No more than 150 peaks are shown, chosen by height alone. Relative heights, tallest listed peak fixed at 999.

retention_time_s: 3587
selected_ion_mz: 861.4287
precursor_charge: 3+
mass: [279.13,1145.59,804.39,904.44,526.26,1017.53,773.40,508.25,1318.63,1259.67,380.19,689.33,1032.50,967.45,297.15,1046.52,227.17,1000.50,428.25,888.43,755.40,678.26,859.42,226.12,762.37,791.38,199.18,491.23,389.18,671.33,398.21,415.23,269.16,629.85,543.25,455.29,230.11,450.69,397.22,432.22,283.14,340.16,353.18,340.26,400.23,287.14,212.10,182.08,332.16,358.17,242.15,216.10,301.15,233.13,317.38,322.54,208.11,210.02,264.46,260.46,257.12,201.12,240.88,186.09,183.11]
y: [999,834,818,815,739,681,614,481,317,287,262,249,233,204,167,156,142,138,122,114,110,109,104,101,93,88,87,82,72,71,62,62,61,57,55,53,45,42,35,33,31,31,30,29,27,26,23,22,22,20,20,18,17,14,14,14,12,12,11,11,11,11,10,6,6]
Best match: LLLDDGYNIQLTNAAYPAGATQPY
Match probability: 90%
Modifications: none
Theoretical neutral mass: 2581.2700 Da
Intensity explained: 68%
From protein: Extracellular nuclease (CMN_00751, A0AAI9EJP9)
Residues: 234-257
Organism: Clavibacter nebraskensis
Observed mass: 2581.264 Da
Cleavage: one end was not made by the enzyme
Order not fixed by the main ion series: D5-N8, L11-A15, P17-A20, T21-Q22
Ion assignments:
y1 182.08
int. NA 186.09
a2 199.18
int. TQ-H2O 212.10
int. TN 216.10
int. QP 226.12
b2 227.17
int. TQ 230.11
int. IQ 242.15
int. NAA 257.12
y2 279.13
int. ATQ-H2O 283.14
int. TNA 287.14
int. PAGA 297.15
int. ATQ 301.15
int. AYP 332.16
b3 340.26
int. TNAA 358.17
y3-H2O 389.18
int. ATQP 398.21
b4 455.29
y4 508.25
int. PAGATQ 526.26
y7-H2O 689.33
y8 804.39
b8 904.44
y9 967.45
b9-NH3 1000.50
b9 1017.53
b10 1145.59

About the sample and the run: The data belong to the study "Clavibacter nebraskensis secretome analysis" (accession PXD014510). Source species: Clavibacter nebraskensis NCPPB 2581. Sample conditions: material: bacterial secretome; strain: DOAB232 (weakly aggressive); medium: tomato xylem sap (non-host). The protease here was trypsin. Mass spectrometer used: Q Exactive.